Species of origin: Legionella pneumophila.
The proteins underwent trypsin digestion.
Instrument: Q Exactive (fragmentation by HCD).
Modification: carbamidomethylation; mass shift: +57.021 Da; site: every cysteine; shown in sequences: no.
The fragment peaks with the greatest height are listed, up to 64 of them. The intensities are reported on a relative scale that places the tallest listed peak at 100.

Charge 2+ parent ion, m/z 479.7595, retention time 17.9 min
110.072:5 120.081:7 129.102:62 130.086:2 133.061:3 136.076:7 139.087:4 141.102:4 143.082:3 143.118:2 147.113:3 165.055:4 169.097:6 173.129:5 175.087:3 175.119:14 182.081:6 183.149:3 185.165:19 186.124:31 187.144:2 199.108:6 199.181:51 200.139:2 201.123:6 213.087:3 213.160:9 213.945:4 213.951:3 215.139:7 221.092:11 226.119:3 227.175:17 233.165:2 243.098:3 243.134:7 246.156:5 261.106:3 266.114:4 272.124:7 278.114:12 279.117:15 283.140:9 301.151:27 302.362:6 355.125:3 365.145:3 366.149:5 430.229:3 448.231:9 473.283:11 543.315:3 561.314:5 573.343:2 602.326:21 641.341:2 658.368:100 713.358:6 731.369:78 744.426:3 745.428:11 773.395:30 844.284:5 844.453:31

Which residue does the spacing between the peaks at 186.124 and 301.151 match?
The gap equals 115.027 and corresponds to aspartate (D), which has a residue mass of 115.027.

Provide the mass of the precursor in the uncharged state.
That works out to 957.504 Da: (m/z − 1.00728) × 2.

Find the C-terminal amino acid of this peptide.
That is arginine (R).

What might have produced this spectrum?
GKDPISWR [99%]

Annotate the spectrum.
{"y1": 175.119, "y3": 448.231, "y4": 561.314, "y5": 658.368, "y6": 773.395, "b2": 186.124, "b3": 301.151, "y5-NH3": 641.341, "b2-NH3": 169.097, "b3-H2O": 283.140}

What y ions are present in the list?
y1, y3, y4, y5 and y6.

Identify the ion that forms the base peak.
What appears at m/z 658.368 is y5, namely the last 5 residues (PISWR), charge 1+.

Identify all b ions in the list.
b2 and b3.